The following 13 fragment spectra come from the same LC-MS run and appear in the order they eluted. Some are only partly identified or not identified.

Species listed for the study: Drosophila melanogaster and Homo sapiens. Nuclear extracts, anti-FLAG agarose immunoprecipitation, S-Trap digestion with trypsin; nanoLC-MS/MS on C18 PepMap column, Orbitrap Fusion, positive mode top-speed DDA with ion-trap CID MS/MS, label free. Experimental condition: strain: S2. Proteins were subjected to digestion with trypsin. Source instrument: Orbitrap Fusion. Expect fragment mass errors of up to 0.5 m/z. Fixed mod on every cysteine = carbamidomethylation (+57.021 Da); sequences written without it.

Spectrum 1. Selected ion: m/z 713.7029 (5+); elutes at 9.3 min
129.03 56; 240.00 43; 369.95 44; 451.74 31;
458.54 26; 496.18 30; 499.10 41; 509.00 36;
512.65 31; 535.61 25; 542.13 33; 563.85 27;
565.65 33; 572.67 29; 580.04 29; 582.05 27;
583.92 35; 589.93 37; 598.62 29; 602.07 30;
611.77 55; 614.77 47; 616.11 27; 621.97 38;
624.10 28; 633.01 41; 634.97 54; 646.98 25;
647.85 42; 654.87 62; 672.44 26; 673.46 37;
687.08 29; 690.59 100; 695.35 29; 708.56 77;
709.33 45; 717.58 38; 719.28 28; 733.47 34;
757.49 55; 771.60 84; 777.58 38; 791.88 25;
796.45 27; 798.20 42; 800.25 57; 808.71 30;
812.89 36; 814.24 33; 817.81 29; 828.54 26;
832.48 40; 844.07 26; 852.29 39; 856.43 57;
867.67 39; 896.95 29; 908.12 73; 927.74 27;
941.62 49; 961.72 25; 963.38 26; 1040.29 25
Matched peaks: none made
Peptide: no peptide assigned

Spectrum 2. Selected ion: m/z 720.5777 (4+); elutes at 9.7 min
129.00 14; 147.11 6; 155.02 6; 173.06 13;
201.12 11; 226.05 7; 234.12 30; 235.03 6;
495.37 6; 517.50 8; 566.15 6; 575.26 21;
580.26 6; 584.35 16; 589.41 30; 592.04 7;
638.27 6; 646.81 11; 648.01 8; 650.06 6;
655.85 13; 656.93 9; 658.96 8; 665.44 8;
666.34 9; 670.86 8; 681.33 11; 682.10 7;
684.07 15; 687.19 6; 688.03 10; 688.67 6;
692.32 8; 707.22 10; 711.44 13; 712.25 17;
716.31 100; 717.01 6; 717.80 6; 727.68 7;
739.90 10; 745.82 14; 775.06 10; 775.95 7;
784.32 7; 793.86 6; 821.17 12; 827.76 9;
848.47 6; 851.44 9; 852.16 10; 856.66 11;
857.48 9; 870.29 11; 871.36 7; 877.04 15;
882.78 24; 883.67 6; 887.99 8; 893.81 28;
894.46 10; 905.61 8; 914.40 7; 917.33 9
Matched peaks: none made
Peptide: none found

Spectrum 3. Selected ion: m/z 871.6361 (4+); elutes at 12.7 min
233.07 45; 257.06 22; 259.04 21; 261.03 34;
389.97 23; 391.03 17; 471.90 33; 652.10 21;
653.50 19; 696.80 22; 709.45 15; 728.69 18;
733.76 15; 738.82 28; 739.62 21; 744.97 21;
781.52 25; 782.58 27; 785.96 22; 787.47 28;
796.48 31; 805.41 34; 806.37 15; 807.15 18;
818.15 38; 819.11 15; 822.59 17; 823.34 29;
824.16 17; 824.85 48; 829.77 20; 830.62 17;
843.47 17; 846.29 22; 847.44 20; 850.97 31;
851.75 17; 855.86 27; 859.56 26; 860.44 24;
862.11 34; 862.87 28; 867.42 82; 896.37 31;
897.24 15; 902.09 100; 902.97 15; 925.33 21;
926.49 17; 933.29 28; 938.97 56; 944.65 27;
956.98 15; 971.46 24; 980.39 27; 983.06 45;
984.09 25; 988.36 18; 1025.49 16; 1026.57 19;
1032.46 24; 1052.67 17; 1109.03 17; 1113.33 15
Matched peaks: none made
Peptide: not identified

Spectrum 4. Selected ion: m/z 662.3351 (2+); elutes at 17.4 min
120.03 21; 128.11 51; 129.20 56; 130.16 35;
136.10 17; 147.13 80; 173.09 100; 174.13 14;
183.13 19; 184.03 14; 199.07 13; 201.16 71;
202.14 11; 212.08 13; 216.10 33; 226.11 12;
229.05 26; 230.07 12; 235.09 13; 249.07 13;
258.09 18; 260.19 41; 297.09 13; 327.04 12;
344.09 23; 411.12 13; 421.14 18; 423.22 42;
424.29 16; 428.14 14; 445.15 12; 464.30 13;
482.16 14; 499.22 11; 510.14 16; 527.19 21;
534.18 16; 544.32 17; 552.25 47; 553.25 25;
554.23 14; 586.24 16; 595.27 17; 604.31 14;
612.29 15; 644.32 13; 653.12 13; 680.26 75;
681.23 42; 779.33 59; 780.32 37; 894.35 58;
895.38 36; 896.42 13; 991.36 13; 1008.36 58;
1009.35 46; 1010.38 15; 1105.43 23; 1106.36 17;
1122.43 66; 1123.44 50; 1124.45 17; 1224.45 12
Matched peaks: none made
Peptide: unassigned

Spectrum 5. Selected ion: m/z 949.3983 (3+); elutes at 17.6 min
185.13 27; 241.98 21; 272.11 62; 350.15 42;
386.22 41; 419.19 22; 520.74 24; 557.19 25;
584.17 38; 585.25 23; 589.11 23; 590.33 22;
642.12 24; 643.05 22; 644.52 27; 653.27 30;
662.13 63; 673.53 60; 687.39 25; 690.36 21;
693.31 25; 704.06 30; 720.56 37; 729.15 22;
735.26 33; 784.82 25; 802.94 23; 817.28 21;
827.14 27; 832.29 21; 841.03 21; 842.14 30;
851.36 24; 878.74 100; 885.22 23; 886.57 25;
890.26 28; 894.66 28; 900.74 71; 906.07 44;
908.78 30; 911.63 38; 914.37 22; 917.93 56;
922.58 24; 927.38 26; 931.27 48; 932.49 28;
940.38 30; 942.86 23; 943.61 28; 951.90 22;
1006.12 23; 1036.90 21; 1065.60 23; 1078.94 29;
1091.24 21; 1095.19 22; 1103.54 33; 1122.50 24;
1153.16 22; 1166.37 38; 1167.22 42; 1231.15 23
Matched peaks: none made
Peptide: unknown

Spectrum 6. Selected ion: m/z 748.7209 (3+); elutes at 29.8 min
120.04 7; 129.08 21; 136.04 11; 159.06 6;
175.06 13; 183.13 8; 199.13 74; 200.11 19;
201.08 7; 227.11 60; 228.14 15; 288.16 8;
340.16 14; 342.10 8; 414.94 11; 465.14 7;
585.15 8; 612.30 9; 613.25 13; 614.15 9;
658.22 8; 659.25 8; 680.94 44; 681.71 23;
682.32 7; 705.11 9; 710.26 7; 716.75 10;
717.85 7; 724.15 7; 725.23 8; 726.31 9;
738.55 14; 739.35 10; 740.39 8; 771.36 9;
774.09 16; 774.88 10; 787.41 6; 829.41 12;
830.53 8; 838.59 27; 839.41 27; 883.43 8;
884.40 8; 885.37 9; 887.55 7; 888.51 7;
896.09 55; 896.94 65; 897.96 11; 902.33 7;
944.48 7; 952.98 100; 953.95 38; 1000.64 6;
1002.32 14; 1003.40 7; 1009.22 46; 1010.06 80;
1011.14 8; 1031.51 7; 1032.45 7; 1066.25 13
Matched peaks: none made
Peptide: no reliable match

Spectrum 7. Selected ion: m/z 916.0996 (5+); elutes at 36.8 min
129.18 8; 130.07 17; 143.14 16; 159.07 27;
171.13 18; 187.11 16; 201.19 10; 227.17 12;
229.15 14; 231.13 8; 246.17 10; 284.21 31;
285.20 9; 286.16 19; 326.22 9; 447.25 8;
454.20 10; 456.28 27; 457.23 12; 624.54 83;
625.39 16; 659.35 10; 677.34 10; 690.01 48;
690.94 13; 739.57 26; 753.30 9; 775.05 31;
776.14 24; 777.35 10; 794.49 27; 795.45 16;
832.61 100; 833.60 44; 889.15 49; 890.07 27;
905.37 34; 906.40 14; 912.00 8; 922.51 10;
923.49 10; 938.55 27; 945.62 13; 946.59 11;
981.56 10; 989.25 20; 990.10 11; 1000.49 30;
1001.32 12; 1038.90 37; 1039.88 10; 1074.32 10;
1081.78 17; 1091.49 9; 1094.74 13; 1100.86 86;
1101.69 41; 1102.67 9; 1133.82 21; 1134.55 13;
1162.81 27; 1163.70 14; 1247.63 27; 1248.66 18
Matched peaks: none made
Peptide: no peptide assigned

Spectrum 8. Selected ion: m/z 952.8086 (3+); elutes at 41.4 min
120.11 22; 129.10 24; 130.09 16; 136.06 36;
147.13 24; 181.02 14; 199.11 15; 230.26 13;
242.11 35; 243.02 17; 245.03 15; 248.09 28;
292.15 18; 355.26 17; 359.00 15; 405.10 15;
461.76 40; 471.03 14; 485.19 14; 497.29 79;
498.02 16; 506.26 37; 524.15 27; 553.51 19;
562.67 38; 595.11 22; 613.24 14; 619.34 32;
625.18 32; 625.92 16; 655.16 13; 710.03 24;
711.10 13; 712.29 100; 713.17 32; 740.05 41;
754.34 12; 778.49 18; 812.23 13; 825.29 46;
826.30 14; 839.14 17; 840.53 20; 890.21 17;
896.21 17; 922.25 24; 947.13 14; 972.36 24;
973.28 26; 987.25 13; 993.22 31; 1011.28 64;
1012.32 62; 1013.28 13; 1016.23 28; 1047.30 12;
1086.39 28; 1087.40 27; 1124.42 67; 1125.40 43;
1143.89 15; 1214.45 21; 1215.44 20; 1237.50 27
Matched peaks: none made
Peptide: unknown

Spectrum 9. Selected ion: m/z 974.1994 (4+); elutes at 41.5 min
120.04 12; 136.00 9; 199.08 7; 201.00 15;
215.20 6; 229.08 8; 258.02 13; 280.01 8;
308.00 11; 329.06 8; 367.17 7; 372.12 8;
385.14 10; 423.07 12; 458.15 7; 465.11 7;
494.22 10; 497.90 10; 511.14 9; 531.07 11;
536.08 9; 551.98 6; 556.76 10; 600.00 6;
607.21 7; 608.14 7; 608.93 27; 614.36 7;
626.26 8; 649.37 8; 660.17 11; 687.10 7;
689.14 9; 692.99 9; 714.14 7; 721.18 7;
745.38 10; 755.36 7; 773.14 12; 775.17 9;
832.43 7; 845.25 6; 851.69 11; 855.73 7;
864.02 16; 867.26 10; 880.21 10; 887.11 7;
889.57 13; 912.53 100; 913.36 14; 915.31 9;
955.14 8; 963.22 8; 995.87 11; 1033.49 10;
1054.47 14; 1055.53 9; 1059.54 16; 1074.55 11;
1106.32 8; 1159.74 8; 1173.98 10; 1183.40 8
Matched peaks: none made
Peptide: unidentified

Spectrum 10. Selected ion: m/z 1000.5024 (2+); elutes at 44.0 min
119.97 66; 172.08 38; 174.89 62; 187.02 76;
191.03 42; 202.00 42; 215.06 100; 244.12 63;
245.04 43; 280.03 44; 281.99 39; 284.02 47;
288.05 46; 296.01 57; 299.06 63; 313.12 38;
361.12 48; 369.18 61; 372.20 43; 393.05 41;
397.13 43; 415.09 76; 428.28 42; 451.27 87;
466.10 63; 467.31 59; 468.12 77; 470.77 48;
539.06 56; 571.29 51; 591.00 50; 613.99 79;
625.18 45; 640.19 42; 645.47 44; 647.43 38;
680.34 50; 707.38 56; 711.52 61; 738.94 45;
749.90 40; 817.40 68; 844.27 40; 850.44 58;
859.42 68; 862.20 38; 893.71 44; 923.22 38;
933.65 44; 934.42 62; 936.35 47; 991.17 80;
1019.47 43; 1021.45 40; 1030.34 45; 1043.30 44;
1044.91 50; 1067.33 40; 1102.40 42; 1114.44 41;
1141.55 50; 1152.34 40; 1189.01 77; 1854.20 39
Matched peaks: none made
Peptide: unassigned

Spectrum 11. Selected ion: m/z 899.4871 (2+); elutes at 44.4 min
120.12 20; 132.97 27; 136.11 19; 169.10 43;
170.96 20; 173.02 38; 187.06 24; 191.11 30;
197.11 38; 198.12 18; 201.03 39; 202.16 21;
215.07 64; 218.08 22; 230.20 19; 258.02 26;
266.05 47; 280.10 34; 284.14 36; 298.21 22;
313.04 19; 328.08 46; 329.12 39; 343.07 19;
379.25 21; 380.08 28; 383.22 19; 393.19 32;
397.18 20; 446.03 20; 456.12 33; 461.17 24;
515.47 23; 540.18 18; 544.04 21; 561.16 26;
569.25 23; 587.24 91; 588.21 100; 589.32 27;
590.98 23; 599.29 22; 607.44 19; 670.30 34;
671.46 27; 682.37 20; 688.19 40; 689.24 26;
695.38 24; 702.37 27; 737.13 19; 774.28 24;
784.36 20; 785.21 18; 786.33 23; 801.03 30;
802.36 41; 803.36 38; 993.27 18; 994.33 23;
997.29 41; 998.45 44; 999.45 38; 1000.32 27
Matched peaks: none made
Peptide: unidentified

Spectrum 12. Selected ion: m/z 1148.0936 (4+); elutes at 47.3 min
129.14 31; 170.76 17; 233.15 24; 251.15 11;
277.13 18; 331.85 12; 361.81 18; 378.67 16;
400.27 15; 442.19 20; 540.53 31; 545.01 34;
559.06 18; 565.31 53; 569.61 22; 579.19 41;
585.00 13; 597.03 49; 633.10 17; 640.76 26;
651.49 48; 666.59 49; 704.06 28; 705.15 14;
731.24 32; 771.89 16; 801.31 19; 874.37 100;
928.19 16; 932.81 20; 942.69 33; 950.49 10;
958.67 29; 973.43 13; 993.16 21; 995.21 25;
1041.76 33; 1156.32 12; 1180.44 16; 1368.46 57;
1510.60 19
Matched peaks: none made
Peptide: unidentified

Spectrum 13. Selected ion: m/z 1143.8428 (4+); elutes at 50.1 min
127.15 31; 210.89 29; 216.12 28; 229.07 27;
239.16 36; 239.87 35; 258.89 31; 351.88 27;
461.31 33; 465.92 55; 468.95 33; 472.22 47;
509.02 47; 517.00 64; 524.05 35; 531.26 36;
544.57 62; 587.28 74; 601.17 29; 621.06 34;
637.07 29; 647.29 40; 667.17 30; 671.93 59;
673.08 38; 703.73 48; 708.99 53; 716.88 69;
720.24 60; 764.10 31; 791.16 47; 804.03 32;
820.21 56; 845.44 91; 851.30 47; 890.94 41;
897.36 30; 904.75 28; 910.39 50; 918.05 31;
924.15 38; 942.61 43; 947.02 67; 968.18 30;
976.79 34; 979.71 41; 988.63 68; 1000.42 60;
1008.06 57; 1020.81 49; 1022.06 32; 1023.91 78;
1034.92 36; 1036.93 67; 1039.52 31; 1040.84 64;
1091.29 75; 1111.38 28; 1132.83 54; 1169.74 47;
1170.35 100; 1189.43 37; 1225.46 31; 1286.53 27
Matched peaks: none made
Peptide: unidentified